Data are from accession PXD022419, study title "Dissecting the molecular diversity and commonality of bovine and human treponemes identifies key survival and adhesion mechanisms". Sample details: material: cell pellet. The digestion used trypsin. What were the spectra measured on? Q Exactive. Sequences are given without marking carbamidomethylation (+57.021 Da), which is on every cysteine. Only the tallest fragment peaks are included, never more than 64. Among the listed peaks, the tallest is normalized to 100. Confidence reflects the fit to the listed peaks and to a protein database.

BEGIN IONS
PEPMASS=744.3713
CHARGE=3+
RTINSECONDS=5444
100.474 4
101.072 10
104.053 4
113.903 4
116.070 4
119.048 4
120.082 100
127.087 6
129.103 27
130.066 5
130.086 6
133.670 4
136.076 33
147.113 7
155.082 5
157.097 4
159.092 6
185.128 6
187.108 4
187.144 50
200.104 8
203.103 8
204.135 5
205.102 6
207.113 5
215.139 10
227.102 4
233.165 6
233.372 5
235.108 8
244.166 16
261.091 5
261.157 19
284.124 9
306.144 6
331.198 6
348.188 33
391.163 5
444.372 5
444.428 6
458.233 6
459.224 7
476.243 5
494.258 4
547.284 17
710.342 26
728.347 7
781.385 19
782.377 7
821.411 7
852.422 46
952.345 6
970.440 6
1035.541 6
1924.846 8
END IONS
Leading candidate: TLTTDDVMELFIAAYAQSGGK
Conf.: 99%
Mass error: +4.2 ppm; Order not shown by the fragments: T1-L2, T3-I12
What each peak is:
| m/z | ion |
|---|---|
| 101.07 | immonium Q |
| 104.05 | immonium M |
| 120.08 | immonium F |
| 129.10 | y1-H2O |
| 130.09 | y1-NH3 |
| 136.08 | immonium Y |
| 147.11 | y1 |
| 185.13 | internal IA |
| 187.11 | y2-NH3 |
| 187.14 | a2 |
| 200.10 | internal AQ |
| 203.10 | internal TT |
| 204.14 | y2 |
| 207.11 | internal AY-CO |
| 215.14 | b2 |
| 235.11 | internal AY |
| 261.09 | internal ME |
| 261.16 | y3 |
| 306.14 | internal AAY |
| 348.19 | y4 |
| 458.23 | y5-H2O |
| 459.22 | y5-NH3 |
| 476.24 | y5 |
| 547.28 | y6 |
| 710.34 | y7 |
| 728.35 | b7-H2O |
| 781.39 | y8 |
| 852.42 | y9 |